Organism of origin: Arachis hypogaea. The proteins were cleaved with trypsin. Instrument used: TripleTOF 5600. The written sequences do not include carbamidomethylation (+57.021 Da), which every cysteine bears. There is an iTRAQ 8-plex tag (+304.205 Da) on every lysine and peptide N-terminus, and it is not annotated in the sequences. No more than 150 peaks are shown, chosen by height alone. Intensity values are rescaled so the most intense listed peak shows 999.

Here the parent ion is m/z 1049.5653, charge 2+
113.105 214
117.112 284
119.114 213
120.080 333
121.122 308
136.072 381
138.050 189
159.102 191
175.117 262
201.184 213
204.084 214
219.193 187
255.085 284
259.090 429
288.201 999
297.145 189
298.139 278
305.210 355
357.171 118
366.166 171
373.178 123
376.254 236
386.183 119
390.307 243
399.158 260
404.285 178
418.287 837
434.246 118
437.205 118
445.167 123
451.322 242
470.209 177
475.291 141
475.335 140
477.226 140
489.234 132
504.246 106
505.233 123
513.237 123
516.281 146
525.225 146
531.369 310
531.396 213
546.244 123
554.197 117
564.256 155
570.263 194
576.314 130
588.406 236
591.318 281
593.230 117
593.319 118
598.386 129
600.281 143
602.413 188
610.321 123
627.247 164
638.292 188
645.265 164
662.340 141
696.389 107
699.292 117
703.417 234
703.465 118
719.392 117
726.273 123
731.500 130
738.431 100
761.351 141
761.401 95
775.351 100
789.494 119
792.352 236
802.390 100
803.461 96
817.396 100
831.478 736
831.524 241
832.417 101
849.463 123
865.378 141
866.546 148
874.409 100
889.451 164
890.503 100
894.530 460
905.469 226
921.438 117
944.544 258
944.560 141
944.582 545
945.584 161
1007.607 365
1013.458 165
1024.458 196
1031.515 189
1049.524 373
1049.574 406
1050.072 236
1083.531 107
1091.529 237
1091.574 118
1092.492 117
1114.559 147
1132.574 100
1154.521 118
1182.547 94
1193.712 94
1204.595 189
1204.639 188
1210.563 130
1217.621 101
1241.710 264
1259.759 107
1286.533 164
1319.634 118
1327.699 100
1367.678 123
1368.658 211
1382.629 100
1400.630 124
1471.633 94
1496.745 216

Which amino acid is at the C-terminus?
Arginine (R).

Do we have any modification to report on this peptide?
No, none to report.

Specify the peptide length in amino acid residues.
The peptide is 16 residues long.

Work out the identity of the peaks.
{"175.117": "y1", "288.201": "y2", "792.352": "y8", "905.469": "y9", "1091.529": "y10", "1204.595": "y11", "1367.678": "y12", "1496.745": "y13", "602.413": "b3", "894.530": "b5", "1007.607": "b6", "775.351": "y8-NH3", "832.417": "y15-NH3++", "390.307": "a1", "1049.574": "precursor++", "305.210": "tag ion", "113.105": "reporter ion", "117.112": "reporter ion", "119.114": "reporter ion", "121.122": "reporter ion", "1050.072": "precursor++ M+1"}

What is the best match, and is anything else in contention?
IIAEYIWIGGSGMDIR
ID confidence: 99%

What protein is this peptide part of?
Glutamine synthetase (Ahy_A05g022752, A0A445D1F4), residues 20 to 35; the same sequence is also encoded elsewhere (other genes: 2).

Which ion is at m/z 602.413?
The signal at m/z 602.413 is annotated b3: the first 3 residues (IIA), charge 1+.